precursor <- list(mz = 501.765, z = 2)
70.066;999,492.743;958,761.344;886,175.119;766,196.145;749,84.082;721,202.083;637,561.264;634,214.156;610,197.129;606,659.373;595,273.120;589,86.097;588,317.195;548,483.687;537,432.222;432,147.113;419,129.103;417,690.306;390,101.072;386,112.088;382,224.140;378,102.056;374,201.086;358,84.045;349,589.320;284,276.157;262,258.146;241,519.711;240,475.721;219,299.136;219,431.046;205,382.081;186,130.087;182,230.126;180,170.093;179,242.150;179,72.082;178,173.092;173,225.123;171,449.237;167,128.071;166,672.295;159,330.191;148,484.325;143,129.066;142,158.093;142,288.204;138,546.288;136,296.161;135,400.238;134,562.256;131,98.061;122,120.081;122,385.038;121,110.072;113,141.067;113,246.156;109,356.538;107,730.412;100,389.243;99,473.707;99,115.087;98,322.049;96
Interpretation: SNAAPLSNTK
P(correct): 99%
Also possible: -
Mods: none; Share of listed intensity explained: 27%; Cleavages seen: 5 of 9; Source protein: PHD finger protein 3 (PHF3, Q92576); Protein positions: 150-159; Organism: Homo sapiens; Observed mass: 1001.515 Da; Order taken from the database: S1-N2, P5-L6, S7-T9
Fragment matches:
P immonium	70.066
K-NH3 immonium	84.082
b(2)	202.083
y(6)	659.373
b(3)	273.120
L/I immonium	86.097
y(1)	147.113
y(1)-H2O	129.103
y(1)-NH3	130.087
y(4)	449.237
y(6) 2+	330.191
y(7)	730.412
Further peaks fit a co-eluting peptide: QLAEEDAAR (2+, m/z 501.75): y(1) 175.119, b(2) 242.150, y(2) 246.156, y(3) 317.195, y(4) 432.222, y(5) 561.264, y(6) 690.306, y(7) 761.344

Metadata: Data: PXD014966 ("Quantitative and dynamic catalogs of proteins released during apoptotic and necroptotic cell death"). Sample: Homo sapiens. Conditions of this sample: time: 7 h; method: label-free. Proteolysis: trypsin. Peptides were fragmented with HCD.